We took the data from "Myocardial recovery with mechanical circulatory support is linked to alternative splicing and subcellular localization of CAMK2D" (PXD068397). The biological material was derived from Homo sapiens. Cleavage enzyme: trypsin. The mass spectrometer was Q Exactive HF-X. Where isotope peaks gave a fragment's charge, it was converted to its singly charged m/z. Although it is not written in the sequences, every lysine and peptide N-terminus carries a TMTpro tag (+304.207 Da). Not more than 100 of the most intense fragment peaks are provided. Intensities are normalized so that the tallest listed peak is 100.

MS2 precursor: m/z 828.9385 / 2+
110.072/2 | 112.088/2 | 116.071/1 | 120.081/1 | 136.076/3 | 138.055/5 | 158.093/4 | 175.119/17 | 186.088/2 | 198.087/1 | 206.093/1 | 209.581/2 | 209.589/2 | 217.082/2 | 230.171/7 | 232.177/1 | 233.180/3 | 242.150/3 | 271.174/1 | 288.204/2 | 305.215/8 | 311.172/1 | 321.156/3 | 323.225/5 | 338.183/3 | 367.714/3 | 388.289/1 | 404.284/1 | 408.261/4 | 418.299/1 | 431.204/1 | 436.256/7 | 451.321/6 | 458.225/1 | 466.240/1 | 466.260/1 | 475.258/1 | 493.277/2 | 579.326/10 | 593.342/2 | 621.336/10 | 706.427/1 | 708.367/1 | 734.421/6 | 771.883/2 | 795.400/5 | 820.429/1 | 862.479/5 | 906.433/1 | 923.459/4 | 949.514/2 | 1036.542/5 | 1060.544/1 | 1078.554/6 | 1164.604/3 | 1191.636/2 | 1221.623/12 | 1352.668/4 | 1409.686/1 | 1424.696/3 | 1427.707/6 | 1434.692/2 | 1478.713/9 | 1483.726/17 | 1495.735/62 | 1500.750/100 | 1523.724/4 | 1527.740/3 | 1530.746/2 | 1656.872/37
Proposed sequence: MGQLQSELQYR (99%)
Modifications: only the fixed ones
Chemical formula: C65[13C]7H118N18[15N]2O22S
Theoretical neutral mass: 1655.8626 Da
Error: -0.1 ppm
Explained intensity: 38%
Cleavages seen: 10 of 10
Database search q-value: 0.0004
From protein: Nebulin-related-anchoring protein (NRAP, Q86VF7)
Position in protein: 1337-1347
Precursor neutral mass: 1655.862 Da
Fragment annotation:
p	1656.872
y1	175.119
y10	1221.623
b3	621.336
y4	579.326
whole tag	305.215
b1	436.256
b4	734.421
b7	1078.554
y6	795.400
y8	1036.542
b5	862.479
y7	923.459
y1-NH3	158.093
a1	408.261
Imm-Y	136.076
y2-NH3	321.156
y2	338.183
y9	1164.604
b6	949.514
b2	493.277
b8	1191.636
Imm-R-NH3	112.088
a3	593.342
internal LQSE	458.225
y5	708.367
b7-H2O	1060.544
p-NH3++	820.429
y7-NH3	906.433
a4	706.427
y3	466.240